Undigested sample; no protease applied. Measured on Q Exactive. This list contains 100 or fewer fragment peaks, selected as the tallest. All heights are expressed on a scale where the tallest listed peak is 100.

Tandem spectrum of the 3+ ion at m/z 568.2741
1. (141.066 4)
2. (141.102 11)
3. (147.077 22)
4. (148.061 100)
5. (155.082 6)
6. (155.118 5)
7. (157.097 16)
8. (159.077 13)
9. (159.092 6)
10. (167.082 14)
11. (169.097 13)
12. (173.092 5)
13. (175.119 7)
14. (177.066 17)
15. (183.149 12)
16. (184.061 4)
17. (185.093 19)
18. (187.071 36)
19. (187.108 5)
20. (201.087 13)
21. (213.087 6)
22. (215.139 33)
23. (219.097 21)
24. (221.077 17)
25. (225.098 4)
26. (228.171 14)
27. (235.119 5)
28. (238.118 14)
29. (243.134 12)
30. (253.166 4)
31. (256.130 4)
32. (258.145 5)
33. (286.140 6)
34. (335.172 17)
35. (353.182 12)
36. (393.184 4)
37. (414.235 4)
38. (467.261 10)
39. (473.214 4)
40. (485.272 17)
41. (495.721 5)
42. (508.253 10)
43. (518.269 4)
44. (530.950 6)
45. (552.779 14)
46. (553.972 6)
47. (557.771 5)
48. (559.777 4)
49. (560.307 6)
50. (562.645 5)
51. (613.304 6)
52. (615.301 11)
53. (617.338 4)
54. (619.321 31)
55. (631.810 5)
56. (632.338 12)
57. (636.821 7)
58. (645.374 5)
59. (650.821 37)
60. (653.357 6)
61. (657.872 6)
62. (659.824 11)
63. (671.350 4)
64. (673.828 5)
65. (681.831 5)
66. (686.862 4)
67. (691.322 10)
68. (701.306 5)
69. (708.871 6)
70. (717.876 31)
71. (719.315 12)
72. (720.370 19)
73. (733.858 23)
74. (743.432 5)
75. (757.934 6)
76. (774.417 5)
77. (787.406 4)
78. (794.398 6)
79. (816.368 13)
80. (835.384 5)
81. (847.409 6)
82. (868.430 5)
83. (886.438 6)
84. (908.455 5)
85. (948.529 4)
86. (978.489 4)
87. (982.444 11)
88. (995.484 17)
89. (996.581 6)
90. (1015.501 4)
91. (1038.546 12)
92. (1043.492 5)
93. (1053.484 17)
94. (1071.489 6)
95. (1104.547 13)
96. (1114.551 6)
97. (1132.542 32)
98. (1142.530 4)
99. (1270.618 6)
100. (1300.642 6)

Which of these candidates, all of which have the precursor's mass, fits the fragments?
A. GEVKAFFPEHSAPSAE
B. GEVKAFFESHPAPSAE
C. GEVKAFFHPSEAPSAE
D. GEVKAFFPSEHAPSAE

Candidate B.

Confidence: secure, 99%
Interpreted peaks: 148.061 y1; 159.077 a2; 187.071 b2; 201.087 y2-18; 219.097 y2; 238.118 internal APS-18; 256.130 internal APS; 258.145 a3; 286.140 b3; 353.182 internal PAPS; 414.235 b4; 467.261 b5-18; 485.272 b5; 557.771 b10-18^2+; 615.301 b11^2+; 632.338 b6; 650.821 b12^2+; 733.858 b14-18^2+; 908.455 b8; 995.484 b9; 1104.547 a10; 1132.542 b10; 1300.642 b12